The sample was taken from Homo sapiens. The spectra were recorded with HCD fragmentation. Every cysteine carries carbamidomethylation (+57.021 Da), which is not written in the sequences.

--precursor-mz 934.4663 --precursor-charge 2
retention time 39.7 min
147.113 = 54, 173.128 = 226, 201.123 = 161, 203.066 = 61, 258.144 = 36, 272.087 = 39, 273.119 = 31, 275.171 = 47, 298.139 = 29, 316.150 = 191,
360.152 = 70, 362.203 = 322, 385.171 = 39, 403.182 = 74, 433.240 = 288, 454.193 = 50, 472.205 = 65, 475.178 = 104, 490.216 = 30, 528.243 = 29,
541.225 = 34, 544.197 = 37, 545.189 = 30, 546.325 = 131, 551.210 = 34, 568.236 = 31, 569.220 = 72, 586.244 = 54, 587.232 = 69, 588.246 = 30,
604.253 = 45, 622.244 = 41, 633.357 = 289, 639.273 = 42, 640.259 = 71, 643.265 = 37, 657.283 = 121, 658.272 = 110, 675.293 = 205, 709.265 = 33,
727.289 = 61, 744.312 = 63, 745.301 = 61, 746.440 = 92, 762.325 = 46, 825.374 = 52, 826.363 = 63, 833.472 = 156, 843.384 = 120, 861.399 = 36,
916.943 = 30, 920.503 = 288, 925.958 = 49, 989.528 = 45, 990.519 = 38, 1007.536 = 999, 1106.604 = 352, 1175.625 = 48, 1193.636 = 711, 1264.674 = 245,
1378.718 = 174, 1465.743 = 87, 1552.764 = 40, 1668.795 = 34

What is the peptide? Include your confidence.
{"SLDSSNASVSSSLSLASQK": "very high, 99%"}

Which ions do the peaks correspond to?
y1 = 147.113 | a2 = 173.128 | b2 = 201.123 | DS internal = 203.066 | y2-NH3 = 258.144 | SNA internal = 273.119 | y2 = 275.171 | b3-H2O = 298.139 | b3 = 316.150 | SSNA internal = 360.152 | y3 = 362.203 | b4-H2O = 385.171 | b4 = 403.182 | y4 = 433.240 | b5-H2O = 472.205 | b5 = 490.216 | y5 = 546.325 | b6-H2O = 586.244 | b6-NH3 = 587.232 | b6 = 604.253 | y6 = 633.357 | b7-H2O = 657.283 | b7-NH3 = 658.272 | b7 = 675.293 | b8-H2O = 744.312 | b8-NH3 = 745.301 | y7 = 746.440 | b8 = 762.325 | y8 = 833.472 | b9-H2O = 843.384 | b9 = 861.399 | y9 = 920.503 | prec-NH3^2 = 925.958 | y10-H2O = 989.528 | y10 = 1007.536 | y11 = 1106.604 | y12-H2O = 1175.625 | y12 = 1193.636 | y13 = 1264.674 | y14 = 1378.718 | y15 = 1465.743

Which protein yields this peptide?
Calcium/calmodulin-dependent protein kinase type 1D (CAMK1D, Q8IU85), residues 327 to 345.